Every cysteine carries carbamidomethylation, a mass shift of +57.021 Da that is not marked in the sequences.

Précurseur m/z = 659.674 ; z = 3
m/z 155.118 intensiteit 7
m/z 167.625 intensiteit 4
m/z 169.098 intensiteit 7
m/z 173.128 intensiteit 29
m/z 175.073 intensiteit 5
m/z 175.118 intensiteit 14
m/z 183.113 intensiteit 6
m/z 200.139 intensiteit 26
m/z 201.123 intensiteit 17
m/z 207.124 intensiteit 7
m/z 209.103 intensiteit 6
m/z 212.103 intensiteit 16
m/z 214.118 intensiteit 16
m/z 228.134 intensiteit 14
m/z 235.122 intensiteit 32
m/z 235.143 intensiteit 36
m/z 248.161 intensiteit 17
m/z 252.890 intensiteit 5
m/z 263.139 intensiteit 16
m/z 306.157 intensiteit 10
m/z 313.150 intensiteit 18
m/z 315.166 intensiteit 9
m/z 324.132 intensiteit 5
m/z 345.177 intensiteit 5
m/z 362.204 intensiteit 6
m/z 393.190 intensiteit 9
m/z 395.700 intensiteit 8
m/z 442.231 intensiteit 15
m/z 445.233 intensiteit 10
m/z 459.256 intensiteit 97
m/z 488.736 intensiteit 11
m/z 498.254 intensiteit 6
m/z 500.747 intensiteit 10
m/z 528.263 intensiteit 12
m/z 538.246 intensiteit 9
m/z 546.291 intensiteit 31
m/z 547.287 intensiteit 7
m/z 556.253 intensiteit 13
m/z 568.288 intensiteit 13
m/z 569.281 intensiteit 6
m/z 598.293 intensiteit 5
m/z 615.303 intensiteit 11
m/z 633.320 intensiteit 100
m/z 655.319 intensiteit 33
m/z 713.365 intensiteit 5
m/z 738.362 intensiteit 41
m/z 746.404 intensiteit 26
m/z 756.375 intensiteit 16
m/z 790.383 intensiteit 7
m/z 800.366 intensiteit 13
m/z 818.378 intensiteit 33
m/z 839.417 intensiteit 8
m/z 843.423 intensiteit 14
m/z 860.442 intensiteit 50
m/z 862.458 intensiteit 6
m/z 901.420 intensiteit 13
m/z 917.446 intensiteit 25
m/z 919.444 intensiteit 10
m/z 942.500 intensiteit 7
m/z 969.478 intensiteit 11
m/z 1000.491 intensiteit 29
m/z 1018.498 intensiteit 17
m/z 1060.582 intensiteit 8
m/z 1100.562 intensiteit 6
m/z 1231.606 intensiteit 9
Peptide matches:
1) VYPHASYVTVNISSPNTK (prob. 99%)
Chemical formula: C89H137N23O28
Bond coverage: 13 of 17
Source protein: Dihydroorotate dehydrogenase (quinone) (pyrD, Q1LP27)
Residues: 168-185
Observed mass: 1976.000 Da
Fragment assignments: 173.128 int(VT-CO), 175.073 int(SS), 183.113 int(VT-H2O), 200.139 int(NI-CO), 201.123 int(VT), 209.103 int(HA), 212.103 int(PN), 214.118 int(VN), 228.134 int(NI), 235.143 a2, 248.161 y2, 263.139 b2, 306.157 int(PHA), 313.150 int(PNT), 315.166 int(TVN), 345.177 y3-NH3, 362.204 y3, 393.190 int(PHAS), 442.231 y4-NH3, 459.256 y4, 500.747 b9-H2O++, 546.291 y5, 556.253 int(PHASY), 568.288 b5, 615.303 y6-H2O, 633.320 y6, 655.319 b6, 746.404 y7, 790.383 a7, 800.366 b7-H2O, 818.378 b7, 843.423 y8-NH3, 860.442 y8, 917.446 b8, 1000.491 b9-H2O, 1018.498 b9, 1231.606 b11

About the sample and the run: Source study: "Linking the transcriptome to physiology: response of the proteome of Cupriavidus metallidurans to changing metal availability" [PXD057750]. Organism(s): Cupriavidus metallidurans CH34. Conditions of this sample: medium: Tris-buffered mineral salt medium with sodium gluconate. The digest was prepared with trypsin. MS instrument: Orbitrap Exploris 480 | fragmentation: HCD.